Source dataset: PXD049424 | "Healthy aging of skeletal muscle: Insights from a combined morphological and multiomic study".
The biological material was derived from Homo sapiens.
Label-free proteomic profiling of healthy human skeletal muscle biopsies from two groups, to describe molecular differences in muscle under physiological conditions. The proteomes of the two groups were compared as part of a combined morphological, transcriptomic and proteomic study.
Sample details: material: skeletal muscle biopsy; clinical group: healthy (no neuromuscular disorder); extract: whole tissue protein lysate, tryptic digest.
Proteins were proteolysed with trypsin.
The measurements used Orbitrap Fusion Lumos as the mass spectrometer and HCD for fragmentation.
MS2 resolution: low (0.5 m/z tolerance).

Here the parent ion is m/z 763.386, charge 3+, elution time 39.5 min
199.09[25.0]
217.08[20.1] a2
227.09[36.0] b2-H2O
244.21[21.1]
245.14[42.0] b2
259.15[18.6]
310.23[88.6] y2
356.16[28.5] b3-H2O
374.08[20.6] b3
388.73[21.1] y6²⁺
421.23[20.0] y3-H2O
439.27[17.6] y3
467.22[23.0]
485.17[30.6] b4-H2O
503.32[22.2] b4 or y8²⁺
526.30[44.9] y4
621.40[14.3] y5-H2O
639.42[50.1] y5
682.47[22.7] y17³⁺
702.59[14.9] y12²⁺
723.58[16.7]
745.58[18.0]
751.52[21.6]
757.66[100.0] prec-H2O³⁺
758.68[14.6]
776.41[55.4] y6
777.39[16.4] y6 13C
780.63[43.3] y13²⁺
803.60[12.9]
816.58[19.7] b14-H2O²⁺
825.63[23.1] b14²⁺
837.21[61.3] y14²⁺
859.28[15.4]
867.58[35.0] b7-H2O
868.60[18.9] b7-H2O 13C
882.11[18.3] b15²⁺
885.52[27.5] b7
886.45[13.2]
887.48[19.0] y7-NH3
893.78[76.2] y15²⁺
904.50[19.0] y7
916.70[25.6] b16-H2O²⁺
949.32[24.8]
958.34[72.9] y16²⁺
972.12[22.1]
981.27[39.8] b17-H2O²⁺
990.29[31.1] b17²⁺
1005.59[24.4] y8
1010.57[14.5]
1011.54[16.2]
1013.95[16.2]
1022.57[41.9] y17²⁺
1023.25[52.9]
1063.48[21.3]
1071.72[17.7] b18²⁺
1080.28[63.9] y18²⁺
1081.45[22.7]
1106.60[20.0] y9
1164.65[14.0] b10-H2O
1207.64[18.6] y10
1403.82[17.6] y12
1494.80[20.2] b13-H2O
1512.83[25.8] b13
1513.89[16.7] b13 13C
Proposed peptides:
  EDEELLRPVTTTQHLSEYK [99%]
Modifications: none | Elemental formula: C99H158N26O36 | Monoisotopic mass: 2287.1332 Da | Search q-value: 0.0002 | Observed mass: 2287.136 Da | Order taken from the database: P8-V9